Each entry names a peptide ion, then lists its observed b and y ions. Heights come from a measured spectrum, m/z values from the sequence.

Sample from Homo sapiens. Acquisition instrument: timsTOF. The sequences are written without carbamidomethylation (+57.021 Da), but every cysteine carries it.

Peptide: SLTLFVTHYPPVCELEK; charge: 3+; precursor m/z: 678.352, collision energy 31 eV
mz:302.171 int:759 b3, mz:486.247 int:826 y8++, mz:562.324 int:363 b5, mz:636.308 int:735 y10++, mz:678.313 int:999 y5,
mz:736.366 int:454 y12++, mz:777.381 int:347 y6, mz:809.900 int:702 y13++, mz:866.442 int:454 y14++, mz:874.434 int:405 y7,
mz:916.966 int:603 y15++, mz:971.487 int:925 y8, mz:973.508 int:438 y16++, mz:1134.550 int:91 y9

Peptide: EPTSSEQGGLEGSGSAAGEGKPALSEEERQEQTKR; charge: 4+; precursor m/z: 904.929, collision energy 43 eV
mz:631.257 int:165 b6, mz:759.316 int:174 b7, mz:816.337 int:912 b8, mz:850.932 int:295 y14++, mz:943.490 int:999 y16++,
mz:945.522 int:339 y7, mz:986.443 int:721 b10, mz:1036.522 int:721 y18++, mz:1072.041 int:721 y19++, mz:1074.565 int:78 y8,
mz:1107.559 int:721 y20++, mz:1115.485 int:139 b11, mz:1223.102 int:460 y23++

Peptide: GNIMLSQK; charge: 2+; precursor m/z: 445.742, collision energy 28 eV
mz:275.171 int:340 y2, mz:362.203 int:904 y3, mz:416.196 int:213 b4, mz:475.287 int:419 y4, mz:606.328 int:999 y5,
mz:616.312 int:79 b6, mz:719.412 int:253 y6

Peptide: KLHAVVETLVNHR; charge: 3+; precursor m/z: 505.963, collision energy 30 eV
mz:312.178 int:522 y2, mz:370.214 int:528 y6++, mz:426.221 int:643 y3, mz:434.735 int:725 y7++, mz:439.758 int:496 b8++,
mz:450.282 int:897 b4, mz:525.289 int:999 y4, mz:549.351 int:554 b5, mz:569.322 int:433 y10++, mz:637.852 int:770 y11++,
mz:638.373 int:452 y5, mz:648.419 int:325 b6, mz:739.421 int:452 y6, mz:777.462 int:255 b7, mz:868.464 int:248 y7,
mz:878.509 int:140 b8, mz:967.532 int:70 y8, mz:991.594 int:178 b9, mz:1066.600 int:299 y9, mz:1137.637 int:477 y10

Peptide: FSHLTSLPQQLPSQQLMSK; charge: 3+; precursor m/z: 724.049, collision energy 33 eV
mz:365.185 int:218 y3, mz:372.167 int:280 b3, mz:393.711 int:331 b7++, mz:442.237 int:324 b8++, mz:459.739 int:327 y8++,
mz:478.269 int:280 y4, mz:485.251 int:225 b4, mz:506.267 int:85 b9++, mz:516.281 int:372 y9++, mz:570.296 int:682 b10++,
mz:580.311 int:372 y10++, mz:586.298 int:167 b5, mz:606.328 int:252 y5, mz:626.838 int:245 b11++, mz:673.330 int:280 b6,
mz:692.866 int:286 y12++, mz:734.387 int:112 y6, mz:749.408 int:215 y13++, mz:786.414 int:382 b7, mz:821.419 int:208 y7,
mz:883.467 int:191 b8, mz:918.471 int:999 y8, mz:1011.526 int:164 b9, mz:1012.517 int:170 b18++, mz:1031.555 int:184 y9,
mz:1139.584 int:303 b10, mz:1159.614 int:205 y10

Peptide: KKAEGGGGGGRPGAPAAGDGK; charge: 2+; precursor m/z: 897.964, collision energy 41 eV
mz:457.277 int:392 b4, mz:514.298 int:999 b5, mz:615.310 int:562 y7, mz:840.421 int:187 y10, mz:955.507 int:508 b11,
mz:1167.587 int:250 y14, mz:1180.618 int:714 b14, mz:1419.745 int:232 b17

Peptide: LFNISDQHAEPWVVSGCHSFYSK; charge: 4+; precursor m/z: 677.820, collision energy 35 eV
mz:375.203 int:999 b3, mz:464.703 int:649 y7++, mz:493.213 int:844 y8++, mz:536.729 int:886 y9++, mz:544.277 int:618 y4,
mz:578.275 int:587 b10++, mz:586.264 int:958 y10++, mz:635.798 int:927 y11++, mz:768.367 int:433 y6, mz:769.375 int:299 b13++,
mz:777.364 int:515 y13++, mz:928.398 int:474 y7, mz:985.420 int:536 y8, mz:1026.500 int:773 b9, mz:1072.452 int:937 y9,
mz:1110.992 int:896 y19++, mz:1171.520 int:773 y10, mz:1270.589 int:113 y11, mz:1553.721 int:206 y13

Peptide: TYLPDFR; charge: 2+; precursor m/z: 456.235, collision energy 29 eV
mz:265.118 int:345 b2, mz:322.187 int:321 y2, mz:378.202 int:453 b3, mz:437.214 int:302 y3, mz:534.267 int:999 y4,
mz:647.351 int:573 y5, mz:810.414 int:337 y6

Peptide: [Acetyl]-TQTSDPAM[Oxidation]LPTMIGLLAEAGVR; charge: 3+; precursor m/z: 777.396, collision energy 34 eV
mz:531.289 int:672 y5, mz:602.326 int:655 y6, mz:664.374 int:698 y13++, mz:715.410 int:551 y7, mz:828.494 int:766 y8,
mz:885.515 int:999 y9, mz:998.599 int:732 y10, mz:1129.640 int:706 y11, mz:1230.688 int:560 y12, mz:1327.740 int:258 y13

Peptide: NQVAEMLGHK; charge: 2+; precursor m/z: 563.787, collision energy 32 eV
mz:284.172 int:579 y2, mz:341.193 int:831 y3, mz:454.277 int:999 y4, mz:585.318 int:523 y5, mz:673.297 int:961 b6,
mz:786.381 int:280 b7

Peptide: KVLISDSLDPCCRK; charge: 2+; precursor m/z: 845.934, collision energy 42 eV
mz:341.255 int:379 b3, mz:454.339 int:695 b4, mz:463.245 int:201 y3, mz:656.398 int:580 b6, mz:720.328 int:999 y5,
mz:743.430 int:121 b7, mz:835.355 int:155 y6, mz:856.514 int:241 b8, mz:971.541 int:287 b9, mz:1035.471 int:103 y8,
mz:1150.498 int:178 y9, mz:1237.530 int:419 y10, mz:1463.698 int:178 y12

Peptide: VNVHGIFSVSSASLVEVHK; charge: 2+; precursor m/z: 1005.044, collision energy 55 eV
mz:214.119 int:730 b2, mz:284.172 int:941 y2, mz:383.240 int:519 y3, mz:450.246 int:893 b4, mz:507.267 int:999 b5,
mz:512.283 int:624 y4, mz:611.351 int:423 y5, mz:620.352 int:913 b6, mz:724.435 int:288 y6, mz:767.420 int:980 b7,
mz:811.467 int:432 y7, mz:854.452 int:605 b8, mz:882.504 int:500 y8, mz:953.520 int:692 b9, mz:969.536 int:643 y9,
mz:1040.552 int:423 b10, mz:1056.568 int:951 y10, mz:1155.637 int:394 y11, mz:1242.669 int:240 y12, mz:1285.654 int:202 b13,
mz:1389.737 int:202 y13, mz:1502.821 int:432 y14, mz:1559.843 int:240 y15

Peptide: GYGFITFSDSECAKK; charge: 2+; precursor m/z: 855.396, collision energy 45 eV
mz:278.114 int:757 b3, mz:425.182 int:999 b4, mz:506.276 int:855 y4, mz:635.318 int:431 y5, mz:639.314 int:303 b6,
mz:722.350 int:462 y6, mz:786.382 int:310 b7, mz:837.377 int:583 y7, mz:924.409 int:530 y8, mz:1071.478 int:98 y9,
mz:1075.473 int:340 b10, mz:1172.525 int:757 y10, mz:1285.609 int:189 y11, mz:1489.699 int:197 y13

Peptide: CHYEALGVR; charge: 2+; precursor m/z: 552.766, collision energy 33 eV
mz:298.097 int:497 b2, mz:444.293 int:497 y4, mz:461.160 int:678 b3, mz:515.330 int:310 y5, mz:590.203 int:254 b4,
mz:644.373 int:466 y6, mz:807.436 int:999 y7, mz:930.414 int:326 b8, mz:944.495 int:223 y8